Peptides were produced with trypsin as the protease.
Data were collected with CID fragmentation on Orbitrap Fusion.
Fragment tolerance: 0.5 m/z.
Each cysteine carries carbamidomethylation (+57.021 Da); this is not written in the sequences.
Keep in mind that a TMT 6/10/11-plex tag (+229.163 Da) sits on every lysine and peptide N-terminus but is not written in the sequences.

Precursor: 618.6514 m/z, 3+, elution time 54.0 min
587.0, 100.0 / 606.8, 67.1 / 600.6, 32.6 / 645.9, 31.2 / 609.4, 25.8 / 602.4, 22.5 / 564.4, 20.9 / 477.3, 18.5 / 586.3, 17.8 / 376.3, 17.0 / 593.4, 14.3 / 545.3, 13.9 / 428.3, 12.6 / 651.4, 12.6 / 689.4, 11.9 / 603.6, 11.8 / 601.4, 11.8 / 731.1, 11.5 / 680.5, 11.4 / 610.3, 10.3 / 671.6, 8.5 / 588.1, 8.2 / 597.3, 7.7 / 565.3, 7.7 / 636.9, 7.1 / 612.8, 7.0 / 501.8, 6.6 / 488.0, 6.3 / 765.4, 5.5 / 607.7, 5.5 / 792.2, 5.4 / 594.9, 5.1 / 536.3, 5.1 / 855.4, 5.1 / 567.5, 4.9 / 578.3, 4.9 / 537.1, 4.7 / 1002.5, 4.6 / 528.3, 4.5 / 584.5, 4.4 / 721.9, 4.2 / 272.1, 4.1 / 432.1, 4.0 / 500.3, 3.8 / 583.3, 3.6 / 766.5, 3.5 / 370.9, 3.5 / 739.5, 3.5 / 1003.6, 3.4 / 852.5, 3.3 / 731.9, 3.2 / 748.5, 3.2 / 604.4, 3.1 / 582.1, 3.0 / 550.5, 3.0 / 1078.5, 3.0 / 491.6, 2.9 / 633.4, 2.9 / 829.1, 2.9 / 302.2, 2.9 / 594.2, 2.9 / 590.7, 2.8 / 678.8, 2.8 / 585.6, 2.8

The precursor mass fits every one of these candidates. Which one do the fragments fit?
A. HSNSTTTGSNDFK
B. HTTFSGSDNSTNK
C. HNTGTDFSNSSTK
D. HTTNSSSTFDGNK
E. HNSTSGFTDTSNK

The answer is C, HNTGTDFSNSSTK. Matching the b and y ions to the spectrum gives 3 for A, 4 for B, 19 for C, 3 for D and 4 for E.

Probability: 99%
Fragment matches: 376.3 (y1), 428.3 (b6++), 477.3 (y2), 500.3 (y7++), 501.8 (b7++), 545.3 (b8++), 564.4 (y3), 593.4 (b9-H2O++), 602.4 (b9++), 633.4 (y4-H2O), 645.9 (b10++), 651.4 (y4), 680.5 (b11-H2O++), 689.4 (b11++), 731.1 (b12-H2O++), 765.4 (y5), 766.5 (y5 13C), 852.5 (y6), 855.4 (b6), 1002.5 (b7), 1003.6 (b7 13C)